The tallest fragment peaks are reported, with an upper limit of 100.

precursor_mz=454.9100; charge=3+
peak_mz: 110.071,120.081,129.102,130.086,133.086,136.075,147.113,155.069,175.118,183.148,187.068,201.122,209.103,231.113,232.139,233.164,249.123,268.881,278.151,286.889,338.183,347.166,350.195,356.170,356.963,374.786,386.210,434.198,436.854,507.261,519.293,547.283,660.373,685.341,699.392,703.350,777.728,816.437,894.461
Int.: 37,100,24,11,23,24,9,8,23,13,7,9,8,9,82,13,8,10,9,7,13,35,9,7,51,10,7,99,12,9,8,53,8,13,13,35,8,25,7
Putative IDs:
* LFAHSFILSN[+0.9840]GR | 99%
Chemical formula: C63H95N17O17 | Precursor error: -0.7 ppm | Bonds covered: 7 of 11 | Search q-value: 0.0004 | Protein match: Superkiller protein 3 (SKI3, P17883) | Observed mass: 1361.708 Da | Residues whose order the peaks leave open: L1-H4, S5-F6
Peak annotations: imm(H) = 110.071, imm(F) = 120.081, y1 = 175.118, internal LS = 201.122, internal AH = 209.103, y2 = 232.139, a2 = 233.164, y3 = 347.166, internal FAH = 356.170, y4 = 434.198, y9-H2O^2+ = 507.261, y5 = 547.283, y6 = 660.373, b6-H2O = 685.341, b6 = 703.350, b7 = 816.437, y8 = 894.461

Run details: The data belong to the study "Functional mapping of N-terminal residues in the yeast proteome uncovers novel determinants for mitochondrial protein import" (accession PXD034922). Taxon: Saccharomyces cerevisiae. Sample details: strain: BY4741; material: cells; genotype: ARD1-protein A tagged; treatment: bait Ard1p (NatA); extract: IgG affinity purification of translating ribosomes (sel-TRAP). The peptides come from proteins digested with trypsin. Spectra were acquired by HCD fragmentation; the instrument was Q Exactive.